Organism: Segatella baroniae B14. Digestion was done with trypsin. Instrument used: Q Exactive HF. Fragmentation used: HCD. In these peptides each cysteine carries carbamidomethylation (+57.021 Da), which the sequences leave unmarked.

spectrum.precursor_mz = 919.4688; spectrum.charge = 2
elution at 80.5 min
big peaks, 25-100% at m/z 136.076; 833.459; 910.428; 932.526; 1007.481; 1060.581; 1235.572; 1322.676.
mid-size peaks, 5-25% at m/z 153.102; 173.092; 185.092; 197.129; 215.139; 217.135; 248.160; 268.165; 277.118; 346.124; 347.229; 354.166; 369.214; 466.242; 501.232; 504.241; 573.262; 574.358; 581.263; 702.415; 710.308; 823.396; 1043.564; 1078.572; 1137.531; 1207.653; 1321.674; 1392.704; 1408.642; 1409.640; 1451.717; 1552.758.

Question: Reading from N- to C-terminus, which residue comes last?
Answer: Residue: lysine (K).

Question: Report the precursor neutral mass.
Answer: 1836.923 Da, calculated as (m/z − 1.00728) × 2.

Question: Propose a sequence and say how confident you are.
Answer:
1. ATITEDFQVMQNLVTK (prob. 99%)

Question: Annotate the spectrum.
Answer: 248.160 [y2], 347.229 [y3], 574.358 [y5], 702.415 [y6], 833.459 [y7], 932.526 [y8], 1060.581 [y9], 1207.653 [y10], 1322.676 [y11], 1451.717 [y12], 1552.758 [y13], 173.092 [b2], 1043.564 [y9-NH3], 268.165 [b3-H2O], 369.214 [b4-H2O], 346.124 [internal-TED]
Likely interfering peptide: EMTPNTTFYNQYVSNYLENEPMPSIEDQYR (4+), giving 466.242 [y3], 710.308 [y5], 823.396 [y6], 910.428 [y7], 1007.481 [y8], 1235.572 [y10]